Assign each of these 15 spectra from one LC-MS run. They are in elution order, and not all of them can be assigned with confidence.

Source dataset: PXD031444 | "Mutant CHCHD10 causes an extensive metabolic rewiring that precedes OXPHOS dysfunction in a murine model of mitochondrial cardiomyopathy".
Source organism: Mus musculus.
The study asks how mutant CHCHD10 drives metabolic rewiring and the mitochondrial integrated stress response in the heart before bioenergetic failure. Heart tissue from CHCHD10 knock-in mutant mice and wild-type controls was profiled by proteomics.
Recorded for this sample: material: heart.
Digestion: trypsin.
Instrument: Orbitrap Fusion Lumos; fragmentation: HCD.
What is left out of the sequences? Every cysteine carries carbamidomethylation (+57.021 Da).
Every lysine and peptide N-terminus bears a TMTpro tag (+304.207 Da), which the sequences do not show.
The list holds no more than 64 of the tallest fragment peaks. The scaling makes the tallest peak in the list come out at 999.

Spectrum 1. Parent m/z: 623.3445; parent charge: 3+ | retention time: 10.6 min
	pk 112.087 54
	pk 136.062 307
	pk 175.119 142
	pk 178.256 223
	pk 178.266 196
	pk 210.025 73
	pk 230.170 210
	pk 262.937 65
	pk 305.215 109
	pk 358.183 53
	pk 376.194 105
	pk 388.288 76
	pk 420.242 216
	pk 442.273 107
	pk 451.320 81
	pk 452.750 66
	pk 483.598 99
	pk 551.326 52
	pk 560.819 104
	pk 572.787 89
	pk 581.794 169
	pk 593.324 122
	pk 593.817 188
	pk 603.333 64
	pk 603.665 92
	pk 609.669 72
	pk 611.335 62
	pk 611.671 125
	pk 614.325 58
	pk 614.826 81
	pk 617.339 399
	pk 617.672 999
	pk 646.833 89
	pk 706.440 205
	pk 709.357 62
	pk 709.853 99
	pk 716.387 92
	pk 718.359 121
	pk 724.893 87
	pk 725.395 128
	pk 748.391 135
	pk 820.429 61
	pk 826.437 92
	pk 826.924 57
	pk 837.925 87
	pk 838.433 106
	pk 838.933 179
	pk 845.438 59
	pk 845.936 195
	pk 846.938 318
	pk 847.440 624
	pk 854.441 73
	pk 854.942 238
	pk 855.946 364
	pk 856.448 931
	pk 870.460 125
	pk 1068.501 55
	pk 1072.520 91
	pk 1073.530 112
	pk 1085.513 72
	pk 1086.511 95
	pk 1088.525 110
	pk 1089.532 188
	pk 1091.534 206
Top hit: DGRDREEPASK [95%]
PTMs: only the fixed ones
Precursor error: +3.8 ppm
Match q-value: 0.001
Peak annotations: y1 +K = 451.320, y4 +PAS = 706.440, y7^2 +REE = 560.819, y10^2 +GRD = 724.893, y10^3 = 483.598, b1 +D = 420.242, b4 +GRD = 748.391, b5^2 +R = 452.750, b7^2 +EE = 581.794, b10^2 +PAS = 709.357, y10-17^2 = 716.387, b7-18^2 = 572.787, p-18^3 = 617.339, p-17^3 = 617.672, imm(R-17) = 112.087, intact tag = 305.215, b10^2+i = 709.853, y10^2+i = 725.395

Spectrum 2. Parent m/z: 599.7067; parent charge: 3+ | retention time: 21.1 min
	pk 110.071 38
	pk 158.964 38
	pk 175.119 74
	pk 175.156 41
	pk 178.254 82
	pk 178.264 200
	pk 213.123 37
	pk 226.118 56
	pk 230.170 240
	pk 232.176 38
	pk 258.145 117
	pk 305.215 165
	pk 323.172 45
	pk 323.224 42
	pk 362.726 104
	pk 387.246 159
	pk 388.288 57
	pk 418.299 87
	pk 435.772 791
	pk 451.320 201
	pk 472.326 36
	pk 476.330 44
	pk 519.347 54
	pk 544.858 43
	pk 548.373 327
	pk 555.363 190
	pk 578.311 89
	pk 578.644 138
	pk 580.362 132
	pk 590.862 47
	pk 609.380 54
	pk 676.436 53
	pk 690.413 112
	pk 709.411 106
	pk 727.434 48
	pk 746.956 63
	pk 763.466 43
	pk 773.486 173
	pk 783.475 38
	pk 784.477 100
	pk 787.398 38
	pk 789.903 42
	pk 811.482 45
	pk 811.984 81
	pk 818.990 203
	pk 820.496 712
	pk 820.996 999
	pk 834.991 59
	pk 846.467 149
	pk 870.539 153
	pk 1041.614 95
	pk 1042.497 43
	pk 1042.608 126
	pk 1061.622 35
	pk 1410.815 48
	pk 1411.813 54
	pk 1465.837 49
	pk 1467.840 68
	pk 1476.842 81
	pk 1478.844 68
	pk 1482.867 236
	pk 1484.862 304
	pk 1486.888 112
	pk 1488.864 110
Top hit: LTKHEEK [90%]
PTMs: only the fixed ones
Precursor error: +0.3 ppm
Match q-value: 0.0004
Peak annotations: y1 +K = 451.320, y2 +E = 580.362, y3 +E = 709.411, y4 +H = 846.467, y6^2 +TK = 690.413, b1 +L = 418.299, b2 +T = 519.347, b3^2 +K = 476.330, b4^2 +H = 544.858, b5^2 +E = 609.380, imm(H) = 110.071, intact tag = 305.215

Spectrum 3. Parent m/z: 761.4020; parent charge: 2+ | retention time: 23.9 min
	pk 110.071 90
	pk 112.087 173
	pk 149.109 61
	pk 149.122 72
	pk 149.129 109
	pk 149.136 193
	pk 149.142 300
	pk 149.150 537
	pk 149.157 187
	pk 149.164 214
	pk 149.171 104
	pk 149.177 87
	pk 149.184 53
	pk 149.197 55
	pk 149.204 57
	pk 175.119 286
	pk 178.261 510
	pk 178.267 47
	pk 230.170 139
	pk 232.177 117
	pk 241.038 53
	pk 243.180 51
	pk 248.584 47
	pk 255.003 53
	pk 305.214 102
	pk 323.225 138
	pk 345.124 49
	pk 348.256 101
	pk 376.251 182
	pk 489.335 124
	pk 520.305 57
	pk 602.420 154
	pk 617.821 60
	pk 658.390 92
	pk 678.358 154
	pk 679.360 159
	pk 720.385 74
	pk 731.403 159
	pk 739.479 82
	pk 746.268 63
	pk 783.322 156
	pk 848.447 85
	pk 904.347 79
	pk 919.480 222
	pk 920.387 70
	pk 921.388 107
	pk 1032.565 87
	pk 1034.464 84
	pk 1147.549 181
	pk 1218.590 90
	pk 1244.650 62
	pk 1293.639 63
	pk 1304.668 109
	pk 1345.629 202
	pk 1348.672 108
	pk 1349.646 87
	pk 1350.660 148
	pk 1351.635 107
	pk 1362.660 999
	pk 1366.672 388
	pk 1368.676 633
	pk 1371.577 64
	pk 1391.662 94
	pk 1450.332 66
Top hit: ALLHGNCYNR [90%]
PTMs: only the fixed ones
Precursor error: +3.4 ppm
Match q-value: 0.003
Peak annotations: y1 +R = 175.119, y6 = 783.322, y7 +H = 920.387, b1 +A = 376.251, b2 +L = 489.335, b3 +L = 602.420, b4 +H = 739.479, a1 = 348.256, imm(H) = 110.071, imm(R-17) = 112.087, intact tag = 305.214

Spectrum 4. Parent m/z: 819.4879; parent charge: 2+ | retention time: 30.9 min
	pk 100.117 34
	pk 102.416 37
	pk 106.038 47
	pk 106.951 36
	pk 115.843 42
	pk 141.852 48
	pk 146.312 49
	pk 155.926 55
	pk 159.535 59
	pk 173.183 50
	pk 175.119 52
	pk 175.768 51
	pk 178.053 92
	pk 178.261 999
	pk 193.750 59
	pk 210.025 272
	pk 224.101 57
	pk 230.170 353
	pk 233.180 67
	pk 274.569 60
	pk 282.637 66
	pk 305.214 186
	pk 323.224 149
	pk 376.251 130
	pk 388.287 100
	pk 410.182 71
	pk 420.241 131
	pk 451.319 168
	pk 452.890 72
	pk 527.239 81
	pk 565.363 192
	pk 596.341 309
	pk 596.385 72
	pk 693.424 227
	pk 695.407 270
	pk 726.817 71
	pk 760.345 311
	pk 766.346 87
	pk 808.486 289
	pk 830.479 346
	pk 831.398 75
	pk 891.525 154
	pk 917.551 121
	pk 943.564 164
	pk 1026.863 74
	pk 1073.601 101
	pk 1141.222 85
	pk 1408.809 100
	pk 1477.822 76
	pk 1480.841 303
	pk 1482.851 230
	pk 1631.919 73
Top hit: AGYVLHQNK [99%]
PTMs: only the fixed ones
Precursor error: +4.0 ppm
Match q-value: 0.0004
Peak annotations: y1 +K = 451.319, y2 +N = 565.363, y3 +Q = 693.424, y4 +H = 830.479, y5 +L = 943.564, b1 +A = 376.251, b3 +GY = 596.341, b4 +V = 695.407, b5 +L = 808.486, b7 +HQ = 1073.601, intact tag = 305.214

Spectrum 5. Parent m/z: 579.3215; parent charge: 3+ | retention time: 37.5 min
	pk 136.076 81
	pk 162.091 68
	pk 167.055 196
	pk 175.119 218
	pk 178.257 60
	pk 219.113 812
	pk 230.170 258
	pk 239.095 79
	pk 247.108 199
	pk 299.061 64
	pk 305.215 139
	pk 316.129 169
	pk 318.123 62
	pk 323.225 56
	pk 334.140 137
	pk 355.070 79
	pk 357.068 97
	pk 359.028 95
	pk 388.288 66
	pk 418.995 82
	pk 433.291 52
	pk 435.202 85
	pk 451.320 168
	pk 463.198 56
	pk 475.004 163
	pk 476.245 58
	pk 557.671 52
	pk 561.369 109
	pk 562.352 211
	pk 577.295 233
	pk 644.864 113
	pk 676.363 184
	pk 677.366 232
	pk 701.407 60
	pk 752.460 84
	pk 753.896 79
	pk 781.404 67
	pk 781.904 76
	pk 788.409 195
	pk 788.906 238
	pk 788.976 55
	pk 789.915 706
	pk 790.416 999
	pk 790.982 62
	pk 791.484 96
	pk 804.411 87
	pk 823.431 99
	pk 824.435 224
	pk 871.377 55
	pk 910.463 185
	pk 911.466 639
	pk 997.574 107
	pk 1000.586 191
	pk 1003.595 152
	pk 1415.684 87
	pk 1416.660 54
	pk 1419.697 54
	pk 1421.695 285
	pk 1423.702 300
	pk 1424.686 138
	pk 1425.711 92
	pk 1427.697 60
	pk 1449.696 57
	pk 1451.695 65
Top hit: QKYEMLCR [90%]
PTMs: only the fixed ones
Precursor error: +1.2 ppm
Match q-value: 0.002
Peak annotations: y1 +R = 175.119, y6 = 871.377, b2^2 +QK = 433.291, b5^2 +YEM = 644.864, b6^2 +L = 701.407, y2-17 = 318.123, imm(Y) = 136.076, intact tag = 305.215

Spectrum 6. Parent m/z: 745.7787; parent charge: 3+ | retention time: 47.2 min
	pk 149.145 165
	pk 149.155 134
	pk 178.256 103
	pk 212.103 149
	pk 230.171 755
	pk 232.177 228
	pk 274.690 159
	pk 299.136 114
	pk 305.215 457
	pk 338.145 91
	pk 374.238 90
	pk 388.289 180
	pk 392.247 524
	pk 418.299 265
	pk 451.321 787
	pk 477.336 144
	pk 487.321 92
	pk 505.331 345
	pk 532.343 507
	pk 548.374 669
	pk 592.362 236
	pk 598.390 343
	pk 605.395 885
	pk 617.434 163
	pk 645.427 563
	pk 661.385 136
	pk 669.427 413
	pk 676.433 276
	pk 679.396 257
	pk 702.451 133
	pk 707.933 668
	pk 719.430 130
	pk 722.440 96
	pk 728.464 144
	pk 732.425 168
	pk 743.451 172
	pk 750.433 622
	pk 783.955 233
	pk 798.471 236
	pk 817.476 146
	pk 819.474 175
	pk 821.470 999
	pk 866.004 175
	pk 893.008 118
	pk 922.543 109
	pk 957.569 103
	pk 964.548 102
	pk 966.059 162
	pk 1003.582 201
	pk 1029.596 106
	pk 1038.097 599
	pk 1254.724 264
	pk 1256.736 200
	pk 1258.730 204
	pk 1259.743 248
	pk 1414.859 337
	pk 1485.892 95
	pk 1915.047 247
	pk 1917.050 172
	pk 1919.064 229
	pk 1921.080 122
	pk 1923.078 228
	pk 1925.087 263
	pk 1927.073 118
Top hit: SISSAAPSKEAFK [99%]
PTMs: only the fixed ones
Precursor error: +2.3 ppm
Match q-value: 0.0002
Peak annotations: y1 +K = 451.321, y2 +F = 598.390, y3 +A = 669.427, y4 +E = 798.471, y7 +PSK = 1414.859, y7^2 = 707.933, y8 +A = 1485.892, y8^2 = 743.451, y11^2 +SSA = 866.004, y12^2 +I = 922.543, b1 +S = 392.247, b2 +I = 505.331, b3 +S = 592.362, b4 +S = 679.396, b5 +A = 750.433, b6 +A = 821.470, b9^2 +PSK = 719.430, b10^2 +E = 783.955, b11^2 +A = 819.474, b12^2 +F = 893.008, b2-18 = 487.321, b4-18 = 661.385, b5-18 = 732.425, a2 = 477.336, a5 = 722.440, int PSKEA = 817.476, int PSKEAF = 964.548, intact tag = 305.215
Apparently also in the isolation window: LNITPNSGATGNNAGPK, charge 3, m/z 745.42; its peaks: b2 = 532.343, y2 = 548.374, y3 = 605.395, b3 = 645.427, y4 = 676.433, b6 = 957.569

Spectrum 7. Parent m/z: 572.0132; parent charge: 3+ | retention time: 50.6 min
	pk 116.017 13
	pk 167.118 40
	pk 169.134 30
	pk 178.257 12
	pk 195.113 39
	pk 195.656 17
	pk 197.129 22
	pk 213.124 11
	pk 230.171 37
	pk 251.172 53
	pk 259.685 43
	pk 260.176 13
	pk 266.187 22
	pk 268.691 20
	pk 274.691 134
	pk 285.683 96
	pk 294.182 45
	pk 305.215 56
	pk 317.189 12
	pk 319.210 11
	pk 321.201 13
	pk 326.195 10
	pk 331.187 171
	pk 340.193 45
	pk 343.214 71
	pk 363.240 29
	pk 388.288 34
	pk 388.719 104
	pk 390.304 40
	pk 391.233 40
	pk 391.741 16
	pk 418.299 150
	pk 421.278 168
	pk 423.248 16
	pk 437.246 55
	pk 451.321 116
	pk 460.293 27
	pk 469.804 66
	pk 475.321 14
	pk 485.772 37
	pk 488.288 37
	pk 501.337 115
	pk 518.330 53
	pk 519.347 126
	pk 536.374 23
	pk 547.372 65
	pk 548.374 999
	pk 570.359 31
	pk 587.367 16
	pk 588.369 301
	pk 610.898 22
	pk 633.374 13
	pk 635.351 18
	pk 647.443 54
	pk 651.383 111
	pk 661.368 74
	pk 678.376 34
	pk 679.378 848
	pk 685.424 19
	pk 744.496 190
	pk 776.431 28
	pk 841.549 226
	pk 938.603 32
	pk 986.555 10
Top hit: ITCPPPPVPK [99%]
PTMs: only the fixed ones
Precursor error: +1.9 ppm
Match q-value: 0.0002
Peak annotations: y1 +K = 451.321, y2 +P = 548.374, y2^2 = 274.691, y3 +V = 647.443, y4 +P = 744.496, y5 +P = 841.549, y5^2 = 421.278, y6 +P = 938.603, y6^2 = 469.804, y7^2 +P = 518.330, b1 +I = 418.299, b2 +T = 519.347, b3 +C = 679.378, b4 +P = 776.431, b2-18 = 501.337, b3-18 = 661.368, a1 = 390.304, a3 = 651.383, int PP-28 = 167.118, int PV-28 = 169.134, int PP = 195.113, int PV = 197.129, int PPV = 294.182, int PPPV = 391.233, int PPPPV = 488.288, intact tag = 305.215

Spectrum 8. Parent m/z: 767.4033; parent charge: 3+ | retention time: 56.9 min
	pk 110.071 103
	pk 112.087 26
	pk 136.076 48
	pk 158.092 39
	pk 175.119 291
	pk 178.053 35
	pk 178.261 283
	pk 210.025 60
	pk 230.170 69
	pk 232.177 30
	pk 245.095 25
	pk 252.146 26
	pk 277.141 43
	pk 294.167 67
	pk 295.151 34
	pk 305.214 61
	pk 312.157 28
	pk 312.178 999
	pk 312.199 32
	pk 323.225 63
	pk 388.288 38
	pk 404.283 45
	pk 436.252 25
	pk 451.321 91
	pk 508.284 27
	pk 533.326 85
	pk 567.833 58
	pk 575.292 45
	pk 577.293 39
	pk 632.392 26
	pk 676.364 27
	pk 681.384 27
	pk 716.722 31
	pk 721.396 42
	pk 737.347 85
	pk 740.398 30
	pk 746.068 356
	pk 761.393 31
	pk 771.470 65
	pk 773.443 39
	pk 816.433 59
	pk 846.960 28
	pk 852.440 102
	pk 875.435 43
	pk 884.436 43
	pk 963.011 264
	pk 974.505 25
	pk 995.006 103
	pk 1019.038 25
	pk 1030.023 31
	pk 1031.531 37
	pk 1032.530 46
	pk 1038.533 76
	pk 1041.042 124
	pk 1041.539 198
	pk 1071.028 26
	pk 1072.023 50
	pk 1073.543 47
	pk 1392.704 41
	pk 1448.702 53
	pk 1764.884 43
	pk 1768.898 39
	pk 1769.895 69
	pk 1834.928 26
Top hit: VEVRPMM[+15.9949]YVALTYDHR [50%]; else VEVRPM[+15.9949]MYVALTYDHR [40%]
Peak annotations (top candidate): y1 +R = 175.119, y2 +H = 312.178, y7 = 875.435, y8 +V = 974.505, y14^2 = 884.436, b1 +V = 404.283, b2 +E = 533.326, b3 +V = 632.392, b14^2 = 995.006, y1-17 = 158.092, y2-18 = 294.167, y2-17 = 295.151, y12-64 = 1448.702, y14-64^2 = 852.440, b4-17 = 771.470, b12-18^2 = 846.960, p-64^3 = 746.068, p-18^3 = 761.393, imm(H) = 110.071, imm(R-17) = 112.087, imm(Y) = 136.076, intact tag = 305.214

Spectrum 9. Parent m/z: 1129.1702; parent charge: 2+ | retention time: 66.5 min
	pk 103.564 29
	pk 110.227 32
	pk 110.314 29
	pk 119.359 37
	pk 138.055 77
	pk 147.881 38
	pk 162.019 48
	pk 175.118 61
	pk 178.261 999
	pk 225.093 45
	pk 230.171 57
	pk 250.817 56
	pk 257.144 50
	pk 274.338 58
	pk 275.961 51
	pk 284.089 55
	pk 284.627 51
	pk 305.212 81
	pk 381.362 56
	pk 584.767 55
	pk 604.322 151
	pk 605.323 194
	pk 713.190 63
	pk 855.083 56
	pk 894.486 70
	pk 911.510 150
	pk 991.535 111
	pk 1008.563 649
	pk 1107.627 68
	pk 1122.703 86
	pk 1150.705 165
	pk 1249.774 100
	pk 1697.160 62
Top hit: GQDIKVPPPLPQFGR [90%]
PTMs: only the fixed ones
Precursor error: +0.8 ppm
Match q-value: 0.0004
Peak annotations: y1 +R = 175.118, y5 = 604.322, y8 +PPL = 911.510, y9 +P = 1008.563, y10 +V = 1107.627, b3 +GQD = 605.323, b5 +IK = 1150.705, b6 +V = 1249.774, y8-17 = 894.486, y9-17 = 991.535, intact tag = 305.212

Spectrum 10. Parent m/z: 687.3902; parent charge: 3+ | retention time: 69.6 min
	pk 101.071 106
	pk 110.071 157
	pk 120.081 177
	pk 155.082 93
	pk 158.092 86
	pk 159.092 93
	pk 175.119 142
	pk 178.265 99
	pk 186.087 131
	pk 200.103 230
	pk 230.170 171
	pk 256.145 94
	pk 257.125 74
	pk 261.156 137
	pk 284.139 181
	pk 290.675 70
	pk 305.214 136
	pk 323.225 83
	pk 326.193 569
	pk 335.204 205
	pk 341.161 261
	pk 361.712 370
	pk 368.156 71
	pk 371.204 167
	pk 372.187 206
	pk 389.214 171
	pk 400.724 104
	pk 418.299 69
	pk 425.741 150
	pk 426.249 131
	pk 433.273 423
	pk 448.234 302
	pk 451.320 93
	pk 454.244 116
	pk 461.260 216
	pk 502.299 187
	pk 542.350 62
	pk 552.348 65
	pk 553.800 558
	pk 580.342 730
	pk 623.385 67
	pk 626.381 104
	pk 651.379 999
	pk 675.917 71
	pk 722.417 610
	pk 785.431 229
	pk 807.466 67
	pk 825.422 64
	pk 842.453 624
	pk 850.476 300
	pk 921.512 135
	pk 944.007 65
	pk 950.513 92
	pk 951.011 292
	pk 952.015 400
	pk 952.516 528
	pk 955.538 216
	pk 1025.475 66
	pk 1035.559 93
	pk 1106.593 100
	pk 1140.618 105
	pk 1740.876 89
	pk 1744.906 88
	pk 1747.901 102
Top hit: AKNLSEVFDCIR [90%]
PTMs: only the fixed ones
Precursor error: +5.2 ppm
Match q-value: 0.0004
Peak annotations: y1 +R = 175.119, y3 +CI = 448.234, y8 = 1025.475, b6^2 = 626.381, b7^2 +V = 675.917, y1-17 = 158.092, imm(F) = 120.081, intact tag = 305.214

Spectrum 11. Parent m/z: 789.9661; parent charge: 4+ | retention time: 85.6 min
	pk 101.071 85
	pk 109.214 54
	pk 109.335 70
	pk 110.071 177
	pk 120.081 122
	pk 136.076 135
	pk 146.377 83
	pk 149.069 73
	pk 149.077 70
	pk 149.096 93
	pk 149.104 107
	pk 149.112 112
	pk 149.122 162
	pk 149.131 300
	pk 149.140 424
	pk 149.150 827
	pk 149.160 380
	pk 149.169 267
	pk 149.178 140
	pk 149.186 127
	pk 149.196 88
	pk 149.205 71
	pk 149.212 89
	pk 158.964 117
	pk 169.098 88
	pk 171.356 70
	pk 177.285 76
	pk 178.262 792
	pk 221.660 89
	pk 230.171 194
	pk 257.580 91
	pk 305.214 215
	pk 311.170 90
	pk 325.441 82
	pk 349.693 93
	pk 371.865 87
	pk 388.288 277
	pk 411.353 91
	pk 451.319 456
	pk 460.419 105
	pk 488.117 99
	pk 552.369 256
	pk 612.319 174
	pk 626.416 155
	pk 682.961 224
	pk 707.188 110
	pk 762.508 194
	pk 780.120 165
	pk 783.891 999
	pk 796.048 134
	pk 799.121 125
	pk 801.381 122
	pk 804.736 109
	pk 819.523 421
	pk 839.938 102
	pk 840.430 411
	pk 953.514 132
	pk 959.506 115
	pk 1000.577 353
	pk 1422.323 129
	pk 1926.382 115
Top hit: RTMTEVGGSVEDLILKGPITK [90%]
PTMs: only the fixed ones
Precursor error: -1.8 ppm
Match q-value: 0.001
Peak annotations: y1 +K = 451.319, y2 +T = 552.369, y4 +PI = 762.508, y5 +G = 819.523, y6^2 +K = 626.416, y7^2 +L = 682.961, y9^2 +LI = 796.048, b9^2 = 612.319, b12^2 +VED = 783.891, b13^2 +L = 840.430, b15^2 +IL = 953.514, b16^3 +K = 780.120, b17^3 +G = 799.121, intact tag = 305.214

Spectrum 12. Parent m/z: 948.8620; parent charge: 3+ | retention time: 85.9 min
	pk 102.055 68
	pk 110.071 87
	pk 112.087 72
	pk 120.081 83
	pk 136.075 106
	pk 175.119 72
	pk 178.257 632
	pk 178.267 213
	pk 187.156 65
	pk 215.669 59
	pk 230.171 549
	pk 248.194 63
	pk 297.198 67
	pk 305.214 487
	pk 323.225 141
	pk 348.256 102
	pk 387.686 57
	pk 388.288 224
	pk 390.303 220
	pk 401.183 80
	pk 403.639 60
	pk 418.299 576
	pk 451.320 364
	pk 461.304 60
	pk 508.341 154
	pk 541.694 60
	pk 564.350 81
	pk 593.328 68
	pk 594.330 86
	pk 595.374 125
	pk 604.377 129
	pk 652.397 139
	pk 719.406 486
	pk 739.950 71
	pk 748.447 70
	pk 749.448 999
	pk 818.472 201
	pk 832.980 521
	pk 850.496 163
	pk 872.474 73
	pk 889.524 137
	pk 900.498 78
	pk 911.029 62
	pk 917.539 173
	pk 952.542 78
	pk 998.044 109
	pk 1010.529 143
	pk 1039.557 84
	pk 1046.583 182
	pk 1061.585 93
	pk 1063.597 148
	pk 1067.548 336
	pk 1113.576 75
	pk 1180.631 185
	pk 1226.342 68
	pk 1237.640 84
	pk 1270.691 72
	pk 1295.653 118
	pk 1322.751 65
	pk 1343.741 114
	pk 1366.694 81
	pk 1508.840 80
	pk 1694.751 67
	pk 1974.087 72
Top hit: IWDVVEKADIGCTPGSGK [99%]
PTMs: only the fixed ones
Precursor error: -1.1 ppm
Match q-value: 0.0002
Peak annotations: y1 +K = 451.320, y2 +G = 508.341, y3 +S = 595.374, y4 +G = 652.397, y5 +P = 749.448, y6 +T = 850.496, y7 +C = 1010.529, y8 +G = 1067.548, y9 +I = 1180.631, y10 +D = 1295.653, y11 +A = 1366.694, y15^2 = 1063.597, b1 +I = 418.299, b2 +W = 604.377, b3 +D = 719.406, b4 +V = 818.472, b5 +V = 917.539, b6 +E = 1046.583, b7^2 +K = 739.950, b9^2 +AD = 832.980, b10^2 +I = 889.524, b12^2 +GC = 998.044, b13-18^2 = 1039.557, a1 = 390.303, int WDV = 401.183, imm(E) = 102.055, intact tag = 305.214

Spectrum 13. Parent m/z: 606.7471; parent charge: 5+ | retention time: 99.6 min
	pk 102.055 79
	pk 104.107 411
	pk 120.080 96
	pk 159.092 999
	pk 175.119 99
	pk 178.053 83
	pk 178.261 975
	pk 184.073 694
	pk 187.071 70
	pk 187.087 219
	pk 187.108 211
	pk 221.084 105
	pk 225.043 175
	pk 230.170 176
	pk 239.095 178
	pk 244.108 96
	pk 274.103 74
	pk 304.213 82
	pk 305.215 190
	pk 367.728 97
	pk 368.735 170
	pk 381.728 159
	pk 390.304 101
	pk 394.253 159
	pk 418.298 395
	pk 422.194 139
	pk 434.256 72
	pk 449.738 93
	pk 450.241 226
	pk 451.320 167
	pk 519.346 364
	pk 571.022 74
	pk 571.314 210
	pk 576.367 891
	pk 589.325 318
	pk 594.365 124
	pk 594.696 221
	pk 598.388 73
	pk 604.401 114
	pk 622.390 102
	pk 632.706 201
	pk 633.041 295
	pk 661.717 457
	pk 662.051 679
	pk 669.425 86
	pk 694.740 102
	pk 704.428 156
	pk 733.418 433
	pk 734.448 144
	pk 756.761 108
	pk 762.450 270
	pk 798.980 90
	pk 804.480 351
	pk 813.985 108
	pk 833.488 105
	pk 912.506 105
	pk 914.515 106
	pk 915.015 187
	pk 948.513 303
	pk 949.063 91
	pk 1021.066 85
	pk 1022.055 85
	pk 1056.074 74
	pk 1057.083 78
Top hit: LTGWADVSDALAELKDEKR [99%]
PTMs: only the fixed ones
Precursor error: -0.8 ppm
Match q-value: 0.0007
Peak annotations: y1 +R = 175.119, y2^2 +K = 304.213, y3^2 +E = 368.735, y8^2 = 798.980, y10^3 +AL = 594.365, y11^3 +D = 632.706, y12^3 +S = 661.717, y13^3 +V = 694.740, y15^3 +AD = 756.761, b1 +L = 418.298, b2 +T = 519.346, b3 +G = 576.367, b4 +W = 762.450, b5 +A = 833.488, b6 +D = 948.513, a1 = 390.304, a4 = 734.448, int SDA = 274.103, imm(E) = 102.055, imm(W) = 159.092, intact tag = 305.215, y10^3+i = 594.696, y11^3+i = 633.041, y12^3+i = 662.051

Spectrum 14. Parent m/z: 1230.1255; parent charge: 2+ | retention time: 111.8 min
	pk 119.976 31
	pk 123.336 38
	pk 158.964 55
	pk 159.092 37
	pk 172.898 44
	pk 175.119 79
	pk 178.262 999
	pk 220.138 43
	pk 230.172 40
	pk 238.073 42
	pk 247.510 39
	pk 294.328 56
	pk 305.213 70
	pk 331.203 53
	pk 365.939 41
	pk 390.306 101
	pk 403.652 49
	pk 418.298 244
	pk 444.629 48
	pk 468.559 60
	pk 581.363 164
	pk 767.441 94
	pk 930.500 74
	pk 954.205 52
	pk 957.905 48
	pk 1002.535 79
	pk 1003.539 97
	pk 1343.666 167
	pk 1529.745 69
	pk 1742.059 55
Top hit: IYWYWPEDNVCELVIR [90%]
PTMs: only the fixed ones
Precursor error: +2.0 ppm
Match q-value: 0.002
Peak annotations: y1 +R = 175.119, y8 = 1002.535, y11 +PED = 1343.666, y12 +W = 1529.745, b1 +I = 418.298, b2 +Y = 581.363, b3 +W = 767.441, b4 +Y = 930.500, a1 = 390.306, imm(W) = 159.092, intact tag = 305.213, y8+i = 1003.539

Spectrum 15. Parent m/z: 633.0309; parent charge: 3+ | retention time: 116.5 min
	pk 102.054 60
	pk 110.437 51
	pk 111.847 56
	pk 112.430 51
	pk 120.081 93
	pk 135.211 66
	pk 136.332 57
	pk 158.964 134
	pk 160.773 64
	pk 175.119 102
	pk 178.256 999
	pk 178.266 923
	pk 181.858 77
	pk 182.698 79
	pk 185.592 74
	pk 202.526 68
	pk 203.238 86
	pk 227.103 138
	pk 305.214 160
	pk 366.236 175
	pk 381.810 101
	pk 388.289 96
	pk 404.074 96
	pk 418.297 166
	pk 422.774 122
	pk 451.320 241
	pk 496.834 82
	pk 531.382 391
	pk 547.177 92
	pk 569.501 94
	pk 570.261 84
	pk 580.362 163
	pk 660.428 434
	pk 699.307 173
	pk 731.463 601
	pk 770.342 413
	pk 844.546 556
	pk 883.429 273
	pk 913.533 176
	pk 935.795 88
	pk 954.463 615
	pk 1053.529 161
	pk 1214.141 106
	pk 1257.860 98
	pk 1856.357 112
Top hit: LLEALVAIAEEEHR [99%]
PTMs: only the fixed ones
Precursor error: +3.6 ppm
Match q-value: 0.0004
Peak annotations: y1 +R = 175.119, y4 +EEH = 570.261, y5 +E = 699.307, y6 +A = 770.342, y7 +I = 883.429, y8 +A = 954.463, y9 +V = 1053.529, b1 +L = 418.297, b2 +L = 531.382, b3 +E = 660.428, b4 +A = 731.463, b5 +L = 844.546, imm(E) = 102.054, intact tag = 305.214